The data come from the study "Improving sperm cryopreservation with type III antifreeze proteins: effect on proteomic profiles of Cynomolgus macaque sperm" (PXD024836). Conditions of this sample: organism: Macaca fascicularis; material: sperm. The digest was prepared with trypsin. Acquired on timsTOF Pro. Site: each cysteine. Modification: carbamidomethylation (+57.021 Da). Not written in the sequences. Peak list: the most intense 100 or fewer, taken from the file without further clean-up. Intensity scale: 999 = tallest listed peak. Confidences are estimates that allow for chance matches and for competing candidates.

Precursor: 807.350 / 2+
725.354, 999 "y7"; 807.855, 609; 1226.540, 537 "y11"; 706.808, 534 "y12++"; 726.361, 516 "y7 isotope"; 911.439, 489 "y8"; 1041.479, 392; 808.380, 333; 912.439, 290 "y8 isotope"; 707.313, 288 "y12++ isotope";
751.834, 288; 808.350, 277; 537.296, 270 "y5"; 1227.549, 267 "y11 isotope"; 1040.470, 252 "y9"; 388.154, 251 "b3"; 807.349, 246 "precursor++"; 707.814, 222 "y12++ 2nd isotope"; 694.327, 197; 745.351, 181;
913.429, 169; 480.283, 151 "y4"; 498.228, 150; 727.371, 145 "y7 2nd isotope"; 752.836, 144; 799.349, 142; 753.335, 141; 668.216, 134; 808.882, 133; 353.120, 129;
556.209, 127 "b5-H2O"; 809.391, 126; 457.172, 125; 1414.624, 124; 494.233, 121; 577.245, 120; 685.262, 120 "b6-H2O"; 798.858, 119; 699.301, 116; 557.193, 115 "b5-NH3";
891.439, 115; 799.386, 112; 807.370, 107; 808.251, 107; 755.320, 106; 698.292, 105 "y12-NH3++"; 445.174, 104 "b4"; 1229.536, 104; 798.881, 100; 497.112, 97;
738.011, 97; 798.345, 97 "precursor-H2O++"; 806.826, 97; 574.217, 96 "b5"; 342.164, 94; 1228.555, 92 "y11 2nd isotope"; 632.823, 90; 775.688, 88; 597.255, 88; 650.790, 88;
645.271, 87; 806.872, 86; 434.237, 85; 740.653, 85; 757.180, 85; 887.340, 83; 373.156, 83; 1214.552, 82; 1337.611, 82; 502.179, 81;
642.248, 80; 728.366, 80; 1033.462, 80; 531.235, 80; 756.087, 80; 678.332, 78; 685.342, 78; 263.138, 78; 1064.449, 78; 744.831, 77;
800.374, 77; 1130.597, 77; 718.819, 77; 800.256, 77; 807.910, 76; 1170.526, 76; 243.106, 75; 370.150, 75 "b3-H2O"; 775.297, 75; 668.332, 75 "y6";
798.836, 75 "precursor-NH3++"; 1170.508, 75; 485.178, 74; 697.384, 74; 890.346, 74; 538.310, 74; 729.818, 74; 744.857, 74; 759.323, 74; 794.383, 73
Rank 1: NSWGEEWGMGGYIK (99%)
PTMs: none
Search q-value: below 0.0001
Measured neutral mass: 1612.685 Da
Stretches of unproven order: N1-S2, G11-K14